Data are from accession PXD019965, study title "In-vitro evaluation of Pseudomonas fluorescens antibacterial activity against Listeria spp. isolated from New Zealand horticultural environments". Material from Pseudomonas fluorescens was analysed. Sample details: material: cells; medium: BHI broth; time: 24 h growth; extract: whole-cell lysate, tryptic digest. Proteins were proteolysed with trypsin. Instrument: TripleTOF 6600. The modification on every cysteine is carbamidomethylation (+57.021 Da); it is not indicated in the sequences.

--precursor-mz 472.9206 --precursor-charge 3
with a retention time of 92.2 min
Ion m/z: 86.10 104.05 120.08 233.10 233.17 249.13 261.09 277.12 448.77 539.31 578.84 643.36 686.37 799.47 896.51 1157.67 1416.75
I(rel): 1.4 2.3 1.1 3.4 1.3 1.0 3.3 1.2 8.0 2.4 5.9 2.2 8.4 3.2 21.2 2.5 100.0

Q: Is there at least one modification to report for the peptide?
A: No, none.

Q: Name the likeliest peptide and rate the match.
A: MEFLPLFHNLR, confident, 99%

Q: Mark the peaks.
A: y4 = 539.31 | y6 = 799.47 | y7 = 896.51 | y7++ = 448.77 | y9++ = 578.84 | b2 = 261.09 | imm L/I = 86.10 | imm M = 104.05 | imm F = 120.08

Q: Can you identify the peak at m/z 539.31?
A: m/z 539.31 is due to y4, that is, the last 4 residues (HNLR), charge 1+.

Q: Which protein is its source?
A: Siroheme synthase (cysG, C3JY53), residues 1 to 11.

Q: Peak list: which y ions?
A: y4, y6, y7 and y9.